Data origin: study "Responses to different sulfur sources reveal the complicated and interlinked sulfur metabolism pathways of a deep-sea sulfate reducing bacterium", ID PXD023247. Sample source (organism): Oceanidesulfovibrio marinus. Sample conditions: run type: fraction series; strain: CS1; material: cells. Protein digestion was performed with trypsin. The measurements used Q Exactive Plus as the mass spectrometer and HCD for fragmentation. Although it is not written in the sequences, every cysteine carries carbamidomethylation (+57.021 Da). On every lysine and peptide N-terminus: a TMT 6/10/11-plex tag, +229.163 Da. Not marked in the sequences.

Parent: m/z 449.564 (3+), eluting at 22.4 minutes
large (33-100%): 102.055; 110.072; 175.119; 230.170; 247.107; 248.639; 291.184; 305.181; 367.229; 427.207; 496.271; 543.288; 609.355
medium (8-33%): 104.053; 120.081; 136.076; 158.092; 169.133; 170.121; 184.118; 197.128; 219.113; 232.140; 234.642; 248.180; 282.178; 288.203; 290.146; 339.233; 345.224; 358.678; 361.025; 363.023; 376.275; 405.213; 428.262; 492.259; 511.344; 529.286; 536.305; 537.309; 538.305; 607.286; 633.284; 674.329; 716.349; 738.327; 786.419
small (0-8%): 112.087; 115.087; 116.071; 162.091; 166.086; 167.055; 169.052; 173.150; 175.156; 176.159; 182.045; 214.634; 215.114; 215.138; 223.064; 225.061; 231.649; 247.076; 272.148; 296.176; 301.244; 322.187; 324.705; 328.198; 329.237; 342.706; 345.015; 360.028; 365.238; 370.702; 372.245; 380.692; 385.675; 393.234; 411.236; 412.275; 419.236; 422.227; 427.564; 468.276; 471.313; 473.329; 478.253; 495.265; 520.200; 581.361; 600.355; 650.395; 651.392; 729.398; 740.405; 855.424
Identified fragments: 102.06 (imm E), 104.05 (imm M), 110.07 (imm H), 112.09 (imm R-NH3), 158.09 (y1-NH3), 175.12 (y1), 184.12 (b1++), 215.11 (y2-NH3), 230.17 (intact tag), 232.14 (y2), 248.64 (b2++), 296.18 (b3-H2O++), 305.18 (b3++), 328.20 (y3-NH3), 339.23 (a1), 345.22 (y3), 367.23 (b1), 370.70 (b4++), 428.26 (y4-CH4SO), 468.28 (a2), 492.26 (y4), 496.27 (b2), 543.29 (y5-CH4SO), 581.36 (a3), 607.29 (y5), 609.36 (b3), 674.33 (y6-CH4SO), 738.33 (y6), 855.42 (b5)
Candidate: HELMDM[Oxidation]LGR
Estimated confidence: 0.99
Mods: oxidation on M6 | Chemical formula: C53[13C]4H96N15[15N]O17S2 | Calculated monoisotopic mass: 1345.6685 Da | Intensity explained: 51% | Cleavages seen: 8 of 8 | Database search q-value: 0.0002 | Taxon: Oceanidesulfovibrio marinus